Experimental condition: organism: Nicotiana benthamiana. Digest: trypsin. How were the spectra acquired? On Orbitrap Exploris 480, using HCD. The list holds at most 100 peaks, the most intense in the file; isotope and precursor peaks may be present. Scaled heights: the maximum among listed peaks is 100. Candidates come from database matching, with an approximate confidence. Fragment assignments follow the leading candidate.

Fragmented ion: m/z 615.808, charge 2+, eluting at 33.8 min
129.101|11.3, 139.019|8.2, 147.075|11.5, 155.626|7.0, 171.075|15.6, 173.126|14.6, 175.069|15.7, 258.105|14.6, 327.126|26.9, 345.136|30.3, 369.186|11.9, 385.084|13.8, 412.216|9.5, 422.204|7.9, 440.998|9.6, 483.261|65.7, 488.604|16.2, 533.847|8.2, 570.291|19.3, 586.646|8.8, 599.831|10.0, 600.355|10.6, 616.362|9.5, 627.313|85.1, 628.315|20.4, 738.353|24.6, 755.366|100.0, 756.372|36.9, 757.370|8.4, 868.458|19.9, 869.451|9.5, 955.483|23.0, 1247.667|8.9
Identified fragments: 483.261 y5 | 570.291 y6 +S | 627.313 y7 +G | 755.366 y8 +Q | 868.458 y9 +I | 955.483 y10 +S | 175.069 b2 +SS | 369.186 y4-NH3 | 738.353 y8-NH3 | 258.105 b3-H2O | 345.136 b4-H2O | 147.075 a2 | 628.315 y7 iso1 | 756.372 y8 iso1 | 757.370 y8 iso2
Best match: SSTSIQGSPGPGR (confident)
Mods: none | Molecular formula: C49H83N17O20 | Explained intensity: 70% | Bonds covered: 7 of 12 | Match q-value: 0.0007 | Order not fixed by the main ion series: P9-R13